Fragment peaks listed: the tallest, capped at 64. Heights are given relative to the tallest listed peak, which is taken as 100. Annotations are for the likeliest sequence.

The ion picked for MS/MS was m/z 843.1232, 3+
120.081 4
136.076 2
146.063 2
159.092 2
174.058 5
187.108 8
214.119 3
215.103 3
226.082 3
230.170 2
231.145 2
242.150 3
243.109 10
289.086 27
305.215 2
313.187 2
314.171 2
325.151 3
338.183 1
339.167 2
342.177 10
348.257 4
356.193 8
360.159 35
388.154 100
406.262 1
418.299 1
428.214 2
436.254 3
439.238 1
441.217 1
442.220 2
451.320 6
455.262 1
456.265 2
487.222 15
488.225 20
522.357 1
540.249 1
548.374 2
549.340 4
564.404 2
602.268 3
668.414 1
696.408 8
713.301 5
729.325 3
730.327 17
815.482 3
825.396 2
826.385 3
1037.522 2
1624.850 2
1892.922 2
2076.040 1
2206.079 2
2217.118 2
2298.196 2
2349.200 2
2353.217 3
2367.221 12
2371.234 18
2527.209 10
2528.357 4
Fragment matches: [(451.320, "y1"), (522.357, "y2"), (406.262, "b1"), (1892.922, "b13"), (120.081, "F immonium"), (305.215, "cleaved tag")]
Peptide call: [TMTpro]-TITFEQFQEALEELAK[TMTpro] and a sodium ion in place of a proton (+21.982 Da), position not fixed by the fragments
Posterior probability: 35%
Precursor neutral mass: 2526.348 Da

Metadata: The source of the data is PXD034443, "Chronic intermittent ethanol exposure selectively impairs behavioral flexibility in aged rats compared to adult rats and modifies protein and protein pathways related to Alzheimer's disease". Sample origin: Rattus norvegicus. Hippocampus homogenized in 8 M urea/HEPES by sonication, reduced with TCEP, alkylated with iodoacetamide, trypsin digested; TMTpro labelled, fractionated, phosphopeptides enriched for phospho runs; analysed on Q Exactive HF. The sample: material: hippocampus; time: young adult (8 weeks old at start); tmt mix: ethanol gavage and water gavage rats; fraction: 6. Proteolysis was carried out with trypsin. What were the spectra measured on? Q Exactive HF.